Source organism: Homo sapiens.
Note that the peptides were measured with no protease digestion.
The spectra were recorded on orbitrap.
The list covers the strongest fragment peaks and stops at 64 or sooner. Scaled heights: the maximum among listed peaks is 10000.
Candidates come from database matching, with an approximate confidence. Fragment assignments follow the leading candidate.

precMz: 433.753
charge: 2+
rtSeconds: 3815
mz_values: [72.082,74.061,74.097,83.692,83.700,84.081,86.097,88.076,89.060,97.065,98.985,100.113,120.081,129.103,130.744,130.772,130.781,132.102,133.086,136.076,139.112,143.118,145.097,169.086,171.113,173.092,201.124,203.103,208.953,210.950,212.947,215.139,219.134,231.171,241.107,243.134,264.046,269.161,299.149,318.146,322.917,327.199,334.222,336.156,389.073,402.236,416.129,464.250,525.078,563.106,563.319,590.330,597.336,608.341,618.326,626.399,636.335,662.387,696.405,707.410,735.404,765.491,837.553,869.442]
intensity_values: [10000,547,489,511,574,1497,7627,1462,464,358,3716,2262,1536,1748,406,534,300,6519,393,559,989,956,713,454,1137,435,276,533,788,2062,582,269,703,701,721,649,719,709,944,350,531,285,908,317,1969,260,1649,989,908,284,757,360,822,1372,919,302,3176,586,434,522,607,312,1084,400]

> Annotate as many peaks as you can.
72.082 [Imm-V] | 74.061 [a1] | 84.081 [Imm-K-NH3] | 86.097 [Imm-L/I] | 120.081 [Imm-F] | 132.102 [y1] | 145.097 [a2] | 173.092 [b2] | 231.171 [y2] | 318.146 [internal TSF-H2O] | 336.156 [internal TSF] | 402.236 [b4] | 464.250 [internal KTSF] | 608.341 [a6] | 618.326 [b6-H2O] | 636.335 [b6] | 707.410 [a7] | 735.404 [b7]

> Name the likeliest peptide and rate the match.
{"TAKTSFVL": "95%"}

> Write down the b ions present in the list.
b2, b4, b6 and b7.

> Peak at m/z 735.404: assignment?
The peak at m/z 735.404 is b7: the first 7 residues (TAKTSFV), charge 1+.

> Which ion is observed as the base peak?
The peak at m/z 72.082 is Imm-V: the immonium ion of valine.